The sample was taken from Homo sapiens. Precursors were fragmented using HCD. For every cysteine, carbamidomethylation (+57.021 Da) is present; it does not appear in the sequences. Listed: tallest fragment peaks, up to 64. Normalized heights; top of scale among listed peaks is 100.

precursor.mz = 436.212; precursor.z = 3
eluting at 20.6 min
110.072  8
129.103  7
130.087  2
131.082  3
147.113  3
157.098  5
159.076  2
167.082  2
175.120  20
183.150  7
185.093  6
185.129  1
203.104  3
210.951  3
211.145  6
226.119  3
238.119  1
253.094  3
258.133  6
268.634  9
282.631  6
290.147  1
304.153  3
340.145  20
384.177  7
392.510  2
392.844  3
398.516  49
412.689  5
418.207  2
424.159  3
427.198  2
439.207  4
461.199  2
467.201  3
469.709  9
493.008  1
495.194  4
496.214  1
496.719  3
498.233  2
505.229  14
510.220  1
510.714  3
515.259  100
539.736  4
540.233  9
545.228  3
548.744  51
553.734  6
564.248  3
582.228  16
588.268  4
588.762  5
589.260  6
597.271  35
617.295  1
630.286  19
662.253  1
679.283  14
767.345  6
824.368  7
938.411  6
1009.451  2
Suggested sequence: LPSANGHDPQDR
Conf.: 0.99
PTMs: none | Molecular formula: C53H83N19O20 | Monoisotopic mass: 1305.6062 Da | Share of listed intensity explained: 77% | Bond coverage: 11 of 11 | Protein: Voltage-dependent L-type calcium channel subunit beta-3 (CACNB3, P54284)
Ions assigned: 110.072 [H immonium] | 131.082 [internal SA-CO] | 157.098 [internal PS-CO] | 159.076 [internal SA] | 167.082 [internal PS-H2O] | 175.120 [y(1)] | 183.150 [a(2)] | 185.093 [internal PS] | 211.145 [b(2)] | 226.119 [internal PQ] | 253.094 [internal HD] | 258.133 [y(4)++] | 290.147 [y(2)] | 384.177 [y(6)++] | 398.516 [y(11)+++] | 412.689 [y(7)++] | 418.207 [y(3)] | 424.159 [internal NGHD] | 427.198 [internal PSANG] | 461.199 [y(8)-NH3++] | 469.709 [y(8)++] | 496.719 [y(9)-NH3++] | 498.233 [y(4)-NH3] | 505.229 [y(9)++] | 515.259 [y(4)] | 539.736 [y(10)-H2O++] | 540.233 [y(10)-NH3++] | 548.744 [y(10)++] | 588.268 [y(11)-H2O++] | 588.762 [y(11)-NH3++] | 589.260 [y(11)-NH3++ iso1] | 597.271 [y(11)++] | 630.286 [y(5)] | 767.345 [y(6)] | 824.368 [y(7)] | 938.411 [y(8)] | 1009.451 [y(9)]